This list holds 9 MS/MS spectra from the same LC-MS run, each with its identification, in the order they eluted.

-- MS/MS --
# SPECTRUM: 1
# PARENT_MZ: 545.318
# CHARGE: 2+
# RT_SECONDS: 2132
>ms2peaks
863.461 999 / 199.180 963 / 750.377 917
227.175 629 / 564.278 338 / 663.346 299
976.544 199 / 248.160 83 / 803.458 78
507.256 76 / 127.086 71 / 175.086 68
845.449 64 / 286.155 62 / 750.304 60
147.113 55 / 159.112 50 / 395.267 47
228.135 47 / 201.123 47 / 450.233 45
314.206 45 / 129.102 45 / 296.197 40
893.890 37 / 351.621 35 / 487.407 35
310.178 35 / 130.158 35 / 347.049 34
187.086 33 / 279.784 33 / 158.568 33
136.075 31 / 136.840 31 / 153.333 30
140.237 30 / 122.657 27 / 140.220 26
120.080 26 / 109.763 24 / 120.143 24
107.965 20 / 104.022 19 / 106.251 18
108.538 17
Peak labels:
| m/z | ion |
|---|---|
| 129.102 | y1-H2O |
| 147.113 | y1 |
| 199.180 | a2 |
| 201.123 | internal IS |
| 227.175 | b2 |
| 248.160 | y2 |
| 296.197 | internal LIS-H2O |
| 314.206 | internal LIS |
| 450.233 | y3 |
| 507.256 | y4 |
| 564.278 | y5 |
| 663.346 | y6 |
| 750.377 | y7 |
| 845.449 | y8-H2O |
| 863.461 | y8 |
| 976.544 | y9 |
ID: ILISVGGW[Oxidation]TK (probable, 90%)
Bonds covered: 9 of 9; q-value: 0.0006; Taxon: Flavobacterium johnsoniae

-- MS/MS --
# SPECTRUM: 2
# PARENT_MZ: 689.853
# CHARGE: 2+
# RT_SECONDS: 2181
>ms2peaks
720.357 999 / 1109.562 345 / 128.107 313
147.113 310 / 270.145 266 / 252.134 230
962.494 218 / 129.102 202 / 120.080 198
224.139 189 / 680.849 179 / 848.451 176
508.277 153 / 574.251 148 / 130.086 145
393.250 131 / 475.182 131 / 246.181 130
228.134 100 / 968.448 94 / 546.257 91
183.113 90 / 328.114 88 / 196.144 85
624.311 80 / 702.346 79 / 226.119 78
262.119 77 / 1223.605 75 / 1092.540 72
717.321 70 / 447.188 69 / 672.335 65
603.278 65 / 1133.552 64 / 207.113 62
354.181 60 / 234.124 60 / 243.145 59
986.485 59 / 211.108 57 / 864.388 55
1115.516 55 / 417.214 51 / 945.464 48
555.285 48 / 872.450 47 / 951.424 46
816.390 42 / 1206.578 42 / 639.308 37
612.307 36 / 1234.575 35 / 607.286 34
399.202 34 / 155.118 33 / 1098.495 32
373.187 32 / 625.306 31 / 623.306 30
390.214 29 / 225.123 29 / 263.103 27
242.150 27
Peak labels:
| m/z | ion |
|---|---|
| 120.080 | F immonium |
| 128.107 | a1 |
| 129.102 | y1-H2O |
| 130.086 | y1-NH3 |
| 147.113 | y1 |
| 234.124 | internal NF-CO |
| 242.150 | a2 |
| 243.145 | internal NK |
| 246.181 | y2 |
| 252.134 | b2-H2O |
| 262.119 | internal NF |
| 263.103 | internal DF |
| 270.145 | b2 |
| 328.114 | internal PDD |
| 390.214 | internal FNK |
| 393.250 | y3 |
| 399.202 | b3-H2O |
| 417.214 | b3 |
| 475.182 | internal PDDF |
| 508.277 | y4 |
| 555.285 | y9++ |
| 574.251 | internal PDDFV |
| 612.307 | y10++ |
| 623.306 | y5 |
| 680.849 | prec-H2O++ |
| 702.346 | y6-H2O |
| 720.357 | y6 |
| 848.451 | y7 |
| 945.464 | y8-NH3 |
| 962.494 | y8 |
| 968.448 | b8-H2O |
| 1092.540 | y9-NH3 |
| 1109.562 | y9 |
| 1115.516 | b9-H2O |
| 1206.578 | y10-NH3 |
| 1223.605 | y10 |
ID: [Acetyl]-LNFNKPDDFVK (probable, 85%)
Bonds covered: 10 of 10; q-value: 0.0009; Taxon: Flavobacterium johnsoniae

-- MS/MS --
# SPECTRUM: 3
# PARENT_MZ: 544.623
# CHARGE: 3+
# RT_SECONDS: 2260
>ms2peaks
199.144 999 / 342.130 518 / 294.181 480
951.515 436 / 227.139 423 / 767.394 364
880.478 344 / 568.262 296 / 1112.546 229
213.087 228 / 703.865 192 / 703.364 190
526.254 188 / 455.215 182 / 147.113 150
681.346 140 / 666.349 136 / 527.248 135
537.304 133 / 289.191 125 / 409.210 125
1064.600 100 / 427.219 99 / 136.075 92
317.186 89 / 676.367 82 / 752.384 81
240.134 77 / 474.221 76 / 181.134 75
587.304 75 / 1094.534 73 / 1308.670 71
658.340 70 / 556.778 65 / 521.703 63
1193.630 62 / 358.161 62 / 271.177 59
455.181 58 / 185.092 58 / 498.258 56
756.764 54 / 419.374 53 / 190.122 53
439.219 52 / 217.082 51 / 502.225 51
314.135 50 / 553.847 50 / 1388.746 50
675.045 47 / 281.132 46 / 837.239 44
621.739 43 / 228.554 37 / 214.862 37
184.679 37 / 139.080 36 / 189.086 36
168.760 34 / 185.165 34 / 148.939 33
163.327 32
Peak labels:
| m/z | ion |
|---|---|
| 139.080 | y2-NH3++ |
| 147.113 | y1 |
| 185.092 | internal SP |
| 199.144 | a2 |
| 213.087 | internal PD |
| 227.139 | b2 |
| 294.181 | y2 |
| 342.130 | internal PDE |
| 358.161 | internal DEI |
| 409.210 | y3 |
| 439.219 | b4 |
| 455.215 | internal PDEI |
| 474.221 | internal TEKD |
| 498.258 | y13+++ |
| 526.254 | internal PDEIA |
| 537.304 | y4 |
| 568.262 | b5 |
| 666.349 | y5 |
| 681.346 | b6 |
| 703.364 | y12++ |
| 703.865 | y12++ M+1 |
| 752.384 | b7 |
| 767.394 | y6 |
| 880.478 | y7 |
| 951.515 | y8 |
| 1064.600 | y9 |
| 1308.670 | y11 |
ID: [Delta:H(2)C(2)]-LSPDEIALTEKDFK (probable, 90%)
Bonds covered: 13 of 13; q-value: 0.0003; Taxon: Flavobacterium johnsoniae

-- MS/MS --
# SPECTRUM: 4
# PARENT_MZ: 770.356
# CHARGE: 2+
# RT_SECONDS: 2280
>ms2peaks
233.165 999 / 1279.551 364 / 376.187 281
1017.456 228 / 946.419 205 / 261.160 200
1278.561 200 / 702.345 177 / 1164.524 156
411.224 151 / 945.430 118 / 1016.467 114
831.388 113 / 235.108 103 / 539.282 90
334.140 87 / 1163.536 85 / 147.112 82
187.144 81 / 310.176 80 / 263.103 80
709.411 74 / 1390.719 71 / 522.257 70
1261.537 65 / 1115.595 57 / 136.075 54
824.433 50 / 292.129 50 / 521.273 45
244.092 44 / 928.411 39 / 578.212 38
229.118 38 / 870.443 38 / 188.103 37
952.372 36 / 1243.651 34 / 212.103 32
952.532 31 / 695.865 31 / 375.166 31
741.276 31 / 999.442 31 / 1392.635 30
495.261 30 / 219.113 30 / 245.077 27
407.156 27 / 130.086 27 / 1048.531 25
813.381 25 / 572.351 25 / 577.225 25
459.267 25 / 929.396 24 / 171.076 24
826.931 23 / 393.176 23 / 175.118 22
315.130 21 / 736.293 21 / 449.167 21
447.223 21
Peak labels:
| m/z | ion |
|---|---|
| 130.086 | y1-NH3 |
| 136.075 | Y immonium |
| 147.112 | y1 |
| 219.113 | internal FA |
| 229.118 | internal ID |
| 233.165 | a2 |
| 235.108 | internal DF-CO |
| 245.077 | internal N[Deamidated]E |
| 261.160 | b2 |
| 263.103 | internal DF |
| 292.129 | internal YQ |
| 310.176 | y2 |
| 334.140 | internal DFA |
| 375.166 | internal YQT-H2O |
| 376.187 | b3 |
| 393.176 | internal YQT |
| 411.224 | y3 |
| 447.223 | internal IDFA |
| 449.167 | internal DFAN[Deamidated] |
| 521.273 | y4-H2O |
| 522.257 | y4-NH3 |
| 539.282 | y4 |
| 702.345 | y5 |
| 813.381 | y6-H2O |
| 831.388 | y6 |
| 928.411 | y7-H2O |
| 929.396 | y7-NH3 |
| 946.419 | y7 |
| 999.442 | y8-H2O |
| 1017.456 | y8 |
| 1164.524 | y9 |
| 1261.537 | y10-H2O |
| 1279.551 | y10 |
| 1392.635 | y11 |
ID: FIDFAN[Deamidated]EYQTYK (secure, 98%)
Bonds covered: 11 of 11; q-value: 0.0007; Taxon: Flavobacterium johnsoniae

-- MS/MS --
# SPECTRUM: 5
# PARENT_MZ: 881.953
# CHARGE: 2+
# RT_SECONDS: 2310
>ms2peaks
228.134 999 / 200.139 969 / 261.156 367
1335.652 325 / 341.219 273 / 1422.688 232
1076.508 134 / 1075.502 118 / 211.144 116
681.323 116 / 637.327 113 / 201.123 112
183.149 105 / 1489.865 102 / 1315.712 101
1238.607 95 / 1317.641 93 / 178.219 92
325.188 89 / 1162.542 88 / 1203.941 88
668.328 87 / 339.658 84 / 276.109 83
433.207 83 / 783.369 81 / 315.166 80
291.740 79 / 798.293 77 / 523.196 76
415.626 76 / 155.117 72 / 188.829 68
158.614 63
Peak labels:
| m/z | ion |
|---|---|
| 183.149 | internal PL-CO |
| 200.139 | a2 |
| 201.123 | internal LS |
| 211.144 | internal PL |
| 228.134 | b2 |
| 261.156 | y2 |
| 325.188 | internal PLN |
| 341.219 | b3 |
| 433.207 | y4 |
| 668.328 | y12++ |
| 681.323 | y6 |
| 1238.607 | y11 |
| 1317.641 | y12-H2O |
| 1335.652 | y12 |
| 1422.688 | y13 |
ID: NILSPLNTQTFTGN[Deamidated]NK (probable, 85%)
Bonds covered: 7 of 15; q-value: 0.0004; Taxon: Flavobacterium johnsoniae

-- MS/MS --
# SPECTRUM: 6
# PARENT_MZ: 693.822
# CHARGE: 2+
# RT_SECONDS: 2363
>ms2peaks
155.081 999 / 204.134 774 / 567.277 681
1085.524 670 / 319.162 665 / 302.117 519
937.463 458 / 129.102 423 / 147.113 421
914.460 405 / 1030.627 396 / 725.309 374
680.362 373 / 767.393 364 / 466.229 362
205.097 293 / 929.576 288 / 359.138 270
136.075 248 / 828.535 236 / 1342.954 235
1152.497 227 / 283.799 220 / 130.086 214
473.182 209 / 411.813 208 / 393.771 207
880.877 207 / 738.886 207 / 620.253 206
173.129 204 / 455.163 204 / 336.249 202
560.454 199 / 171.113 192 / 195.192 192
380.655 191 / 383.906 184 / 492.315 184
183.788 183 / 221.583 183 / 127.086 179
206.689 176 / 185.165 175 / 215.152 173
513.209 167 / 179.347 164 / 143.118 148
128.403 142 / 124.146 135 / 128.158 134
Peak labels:
| m/z | ion |
|---|---|
| 127.086 | a2 |
| 129.102 | y1-H2O |
| 130.086 | y1-NH3 |
| 147.113 | y1 |
| 155.081 | b2 |
| 204.134 | y2 |
| 302.117 | b3 |
| 319.162 | y3 |
| 359.138 | b4 |
| 466.229 | y4 |
| 473.182 | b5 |
| 567.277 | y5 |
| 620.253 | b6 |
| 680.362 | y6 |
| 767.393 | y7 |
| 914.460 | y8 |
| 1085.524 | y10 |
ID: [Delta:H(2)C(2)]-AGM[Oxidation]GNFSITFDGK (probable, 90%)
Bonds covered: 11 of 12; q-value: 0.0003; Taxon: Flavobacterium johnsoniae

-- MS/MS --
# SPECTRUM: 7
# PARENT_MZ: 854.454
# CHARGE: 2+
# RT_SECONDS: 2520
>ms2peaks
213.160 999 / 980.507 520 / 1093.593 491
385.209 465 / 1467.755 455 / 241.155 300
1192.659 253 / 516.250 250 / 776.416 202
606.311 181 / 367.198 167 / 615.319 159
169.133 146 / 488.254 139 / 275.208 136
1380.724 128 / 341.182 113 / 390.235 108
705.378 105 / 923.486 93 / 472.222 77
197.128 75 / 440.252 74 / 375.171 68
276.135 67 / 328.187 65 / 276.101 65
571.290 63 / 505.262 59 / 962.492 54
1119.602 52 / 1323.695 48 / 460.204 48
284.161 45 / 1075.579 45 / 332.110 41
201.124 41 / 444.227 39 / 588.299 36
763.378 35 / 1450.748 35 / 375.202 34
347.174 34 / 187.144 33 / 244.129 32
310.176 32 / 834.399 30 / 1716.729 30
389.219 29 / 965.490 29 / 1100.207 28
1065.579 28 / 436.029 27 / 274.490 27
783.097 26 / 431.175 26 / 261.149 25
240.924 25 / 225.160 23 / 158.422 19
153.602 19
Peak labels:
| m/z | ion |
|---|---|
| 201.124 | internal IS |
| 213.160 | a2 |
| 241.155 | b2 |
| 244.129 | internal DK |
| 275.208 | y2 |
| 276.101 | internal SGM |
| 276.135 | internal GFA |
| 310.176 | b3-H2O |
| 328.187 | b3 |
| 332.110 | internal TDD |
| 367.198 | b4-H2O |
| 375.171 | internal SGMV |
| 375.202 | internal GFAV |
| 385.209 | b4 |
| 389.219 | internal LGFA |
| 390.235 | y3 |
| 431.175 | internal VTDD |
| 460.204 | internal TDDK |
| 488.254 | a5 |
| 505.262 | y4 |
| 516.250 | b5 |
| 588.299 | y5-H2O |
| 606.311 | y5 |
| 615.319 | b6 |
| 705.378 | y6 |
| 776.416 | y7 |
| 923.486 | y8 |
| 962.492 | y9-H2O |
| 980.507 | y9 |
| 1075.579 | y10-H2O |
| 1093.593 | y10 |
| 1192.659 | y11 |
| 1323.695 | y12 |
| 1380.724 | y13 |
| 1467.755 | y14 |
ID: [Delta:H(2)C(2)]-TISGMVLGFAVTDDKK (probable, 90%)
Bonds covered: 13 of 15; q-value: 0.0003; Taxon: Flavobacterium johnsoniae

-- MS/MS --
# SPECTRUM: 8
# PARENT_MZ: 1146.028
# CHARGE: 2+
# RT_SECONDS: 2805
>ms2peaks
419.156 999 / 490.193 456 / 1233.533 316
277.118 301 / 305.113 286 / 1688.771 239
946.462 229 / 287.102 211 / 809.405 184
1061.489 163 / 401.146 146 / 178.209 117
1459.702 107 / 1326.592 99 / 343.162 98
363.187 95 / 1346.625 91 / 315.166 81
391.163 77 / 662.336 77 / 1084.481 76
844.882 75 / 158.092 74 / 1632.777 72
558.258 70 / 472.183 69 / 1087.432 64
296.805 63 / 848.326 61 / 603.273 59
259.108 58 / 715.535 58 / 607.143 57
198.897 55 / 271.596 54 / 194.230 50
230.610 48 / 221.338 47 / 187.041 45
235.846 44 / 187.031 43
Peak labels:
| m/z | ion |
|---|---|
| 277.118 | a2 |
| 287.102 | b2-H2O |
| 305.113 | b2 |
| 343.162 | internal IGGD |
| 363.187 | y3 |
| 391.163 | a3 |
| 401.146 | b3-H2O |
| 419.156 | b3 |
| 472.183 | b4-H2O |
| 490.193 | b4 |
| 603.273 | b5 |
| 662.336 | y6 |
| 809.405 | y7 |
| 946.462 | y8 |
| 1061.489 | y9 |
| 1233.533 | y11 |
| 1346.625 | y12 |
| 1459.702 | y13 |
| 1688.771 | y16 |
ID: [Acetyl]-DFNAIGGDLIGDDHFGLESEK (probable, 85%)
Bonds covered: 12 of 20; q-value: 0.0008; Taxon: Flavobacterium johnsoniae

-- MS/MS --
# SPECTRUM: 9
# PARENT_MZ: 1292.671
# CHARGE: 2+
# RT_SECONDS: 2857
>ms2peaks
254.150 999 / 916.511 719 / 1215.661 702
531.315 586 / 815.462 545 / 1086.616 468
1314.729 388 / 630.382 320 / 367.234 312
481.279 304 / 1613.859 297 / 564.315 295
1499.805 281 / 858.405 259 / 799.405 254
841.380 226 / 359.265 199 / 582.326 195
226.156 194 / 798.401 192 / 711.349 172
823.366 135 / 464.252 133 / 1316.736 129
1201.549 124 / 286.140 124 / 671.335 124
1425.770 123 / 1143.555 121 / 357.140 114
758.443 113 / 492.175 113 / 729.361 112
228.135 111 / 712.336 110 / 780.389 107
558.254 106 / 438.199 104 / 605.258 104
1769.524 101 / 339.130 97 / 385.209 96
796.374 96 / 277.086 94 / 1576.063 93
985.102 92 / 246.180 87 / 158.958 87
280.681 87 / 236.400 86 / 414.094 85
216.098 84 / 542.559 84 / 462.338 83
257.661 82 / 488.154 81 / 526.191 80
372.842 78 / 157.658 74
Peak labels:
| m/z | ion |
|---|---|
| 216.098 | internal NT |
| 226.156 | a2 |
| 228.135 | internal NL |
| 246.180 | y2 |
| 254.150 | b2 |
| 277.086 | internal M[Oxidation]E |
| 286.140 | internal VEG |
| 359.265 | y3 |
| 367.234 | b3 |
| 385.209 | internal VGDI |
| 464.252 | b4-NH3 |
| 481.279 | b4 |
| 492.175 | internal NTM[Oxidation]E |
| 531.315 | y5 |
| 564.315 | b5-H2O |
| 582.326 | b5 |
| 630.382 | y6 |
| 711.349 | b6-H2O |
| 712.336 | b6-NH3 |
| 729.361 | b6 |
| 758.443 | y7 |
| 815.462 | y8 |
| 841.380 | b7-NH3 |
| 858.405 | b7 |
| 916.511 | y9 |
| 1086.616 | y11 |
| 1215.661 | y12 |
| 1314.729 | y13 |
| 1425.770 | y14-NH3 |
| 1499.805 | y15 |
| 1613.859 | y16 |
ID: [Delta:H(2)C(2)]-LNLNTM[Oxidation]ELNGQVEGITGQVGDIVK (probable, 90%)
Bonds covered: 18 of 23; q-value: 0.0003; Taxon: Flavobacterium johnsoniae

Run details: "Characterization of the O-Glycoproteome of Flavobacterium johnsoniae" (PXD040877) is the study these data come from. Origin (species): Flavobacterium johnsoniae UW101. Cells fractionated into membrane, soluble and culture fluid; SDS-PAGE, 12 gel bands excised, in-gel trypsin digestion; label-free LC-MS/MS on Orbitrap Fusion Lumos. Conditions of this sample: strain: UW101; extract: SDS-PAGE gel bands, trypsin digest. Digest: trypsin. Run on Orbitrap Fusion Lumos.